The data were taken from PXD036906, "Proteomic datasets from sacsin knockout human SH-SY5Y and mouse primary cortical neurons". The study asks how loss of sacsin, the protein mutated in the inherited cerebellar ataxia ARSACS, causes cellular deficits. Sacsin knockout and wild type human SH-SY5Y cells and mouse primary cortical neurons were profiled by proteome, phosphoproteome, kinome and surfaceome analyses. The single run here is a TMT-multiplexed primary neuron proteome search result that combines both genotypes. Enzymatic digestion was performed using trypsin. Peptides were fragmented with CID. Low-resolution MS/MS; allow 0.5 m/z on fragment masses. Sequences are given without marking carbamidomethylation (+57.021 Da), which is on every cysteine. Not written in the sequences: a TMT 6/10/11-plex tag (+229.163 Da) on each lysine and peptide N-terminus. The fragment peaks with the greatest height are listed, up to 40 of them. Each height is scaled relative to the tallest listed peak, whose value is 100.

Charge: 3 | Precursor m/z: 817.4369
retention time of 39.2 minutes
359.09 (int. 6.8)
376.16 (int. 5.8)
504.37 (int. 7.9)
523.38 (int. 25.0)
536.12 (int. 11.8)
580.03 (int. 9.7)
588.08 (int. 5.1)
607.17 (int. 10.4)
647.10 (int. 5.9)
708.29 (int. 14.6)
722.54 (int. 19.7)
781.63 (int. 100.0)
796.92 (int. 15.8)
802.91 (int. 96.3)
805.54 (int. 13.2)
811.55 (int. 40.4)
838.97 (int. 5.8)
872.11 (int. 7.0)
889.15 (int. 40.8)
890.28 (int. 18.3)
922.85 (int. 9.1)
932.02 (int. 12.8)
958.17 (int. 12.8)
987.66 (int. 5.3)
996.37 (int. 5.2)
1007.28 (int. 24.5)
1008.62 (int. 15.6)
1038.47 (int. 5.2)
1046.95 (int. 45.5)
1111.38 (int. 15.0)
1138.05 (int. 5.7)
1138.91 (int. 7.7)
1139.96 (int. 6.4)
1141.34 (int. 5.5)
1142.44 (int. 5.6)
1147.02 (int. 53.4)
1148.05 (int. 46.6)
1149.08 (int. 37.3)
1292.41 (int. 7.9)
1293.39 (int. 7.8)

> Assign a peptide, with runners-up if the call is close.
1) ETQSVDRLPSTPTTTACK, probability 0.99

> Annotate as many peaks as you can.
y1 +K at 376.16, y2 +C at 536.12, y3 +A at 607.17, y4 +T at 708.29, y7 +PTT at 1007.28, y7^2 at 504.37, y10 +PST at 1292.41, y12^2 +RL at 781.63, y13^2 +D at 838.97, y15^2 +SV at 932.02, y16^2 +Q at 996.37, y17^2 +T at 1046.95, b3 +ETQ at 588.08, b6 +SVD at 889.15, b7^2 +R at 523.38, b8^2 +L at 580.03, b11^2 +PST at 722.54, b16^2 at 958.17, b8-17 at 1141.34, b15^2 or y15-18^2 at 922.85, prec-18^3 at 811.55, b6 M+1 at 890.28, y10 M+1 at 1293.39

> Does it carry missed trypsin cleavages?
The number of missed sites is 1: after R7.

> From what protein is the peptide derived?
La-related protein 4B (Larp4b, Q6A0A2), residues 619 to 636.